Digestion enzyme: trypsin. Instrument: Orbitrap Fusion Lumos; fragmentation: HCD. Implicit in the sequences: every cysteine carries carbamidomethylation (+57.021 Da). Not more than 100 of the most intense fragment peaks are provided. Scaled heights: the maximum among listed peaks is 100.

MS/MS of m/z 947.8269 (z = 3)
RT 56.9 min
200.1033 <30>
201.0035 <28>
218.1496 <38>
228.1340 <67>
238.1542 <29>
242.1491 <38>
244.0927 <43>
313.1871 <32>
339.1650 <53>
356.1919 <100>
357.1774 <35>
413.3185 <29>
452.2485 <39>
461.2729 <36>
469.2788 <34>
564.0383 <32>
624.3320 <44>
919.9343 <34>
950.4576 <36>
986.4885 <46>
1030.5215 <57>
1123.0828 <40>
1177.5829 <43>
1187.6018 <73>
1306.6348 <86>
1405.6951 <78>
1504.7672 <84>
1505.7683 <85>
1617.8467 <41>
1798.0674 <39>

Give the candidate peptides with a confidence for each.
1. GALNIEALAQDGAIVVENLYYYKDAK (very high)

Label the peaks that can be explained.
AQ internal at 200.1033, y2 at 218.1496, LN internal at 228.1340, b3 at 242.1491, QD internal at 244.0927, LAQ internal at 313.1871, b4-NH3 at 339.1650, b4 at 356.1919, NIE internal at 357.1774, b5-NH3 at 452.2485, y4 at 461.2729, b5 at 469.2788, y5 at 624.3320, y7 at 950.4576, y17-NH3 2+ at 986.4885, y18 2+ at 1030.5215, y9 at 1177.5829, y10 at 1306.6348, y11 at 1405.6951, y12 at 1504.7672, y12 isotope at 1505.7683, y13 at 1617.8467

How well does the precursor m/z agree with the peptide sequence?
Error -0.3 ppm vs. calculated m/z 947.8272.

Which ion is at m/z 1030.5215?
m/z: 1030.5215 | Ion: y18 2+ | Description: the last 18 residues (AQDGAIVVENLYYYKDAK), charge 2+

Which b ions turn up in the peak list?
b3, b4 and b5.

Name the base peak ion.
The ion observed at m/z 356.1919 is b4. It represents the first 4 residues (GALN), charge 1+.